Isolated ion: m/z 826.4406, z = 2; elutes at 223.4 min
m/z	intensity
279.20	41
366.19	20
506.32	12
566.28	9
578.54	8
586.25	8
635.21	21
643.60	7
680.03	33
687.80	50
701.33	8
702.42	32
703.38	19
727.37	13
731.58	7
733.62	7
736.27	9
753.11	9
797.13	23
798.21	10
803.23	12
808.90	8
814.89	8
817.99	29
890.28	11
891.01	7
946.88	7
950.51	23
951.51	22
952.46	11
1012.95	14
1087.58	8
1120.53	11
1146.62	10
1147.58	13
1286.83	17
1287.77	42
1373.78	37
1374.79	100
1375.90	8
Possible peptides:
  [+229.1629]-YIPVPSAESLSPY [probable, 85%]
  none of these [unlikely, 15%]
PTMs: a TMT 6/10/11-plex tag on the N-terminus
Chemical formula: C75[13C]4H119N14[15N]O23
Monoisotopic mass: 1650.8708 Da
Precursor error: -2.5 ppm
Matched intensity: 30%
Bonds covered: 5 of 12
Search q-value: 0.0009
Precursor neutral mass: 1650.867 Da
Specificity: one end was not made by the enzyme
Fragment matches:
279.20: y2
366.19: y3
506.32: b2
566.28: y5
702.42: b4
703.38: b4 13C
950.51: y9
1146.62: y11
1286.83: b10
1373.78: b11

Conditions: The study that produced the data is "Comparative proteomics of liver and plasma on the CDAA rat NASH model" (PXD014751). The sample was prepared from Rattus norvegicus. Conditions of this sample: strain: Han Wistar (RjHan:WI); time: 12 weeks on diet; diet: CDAA and CSAA animals mixed in one TMT plex. Peptides were generated by digestion with trypsin. For these measurements the instrument was Orbitrap Fusion Lumos and fragmentation was done by CID. The fragment scans are low resolution (about ±0.5 m/z).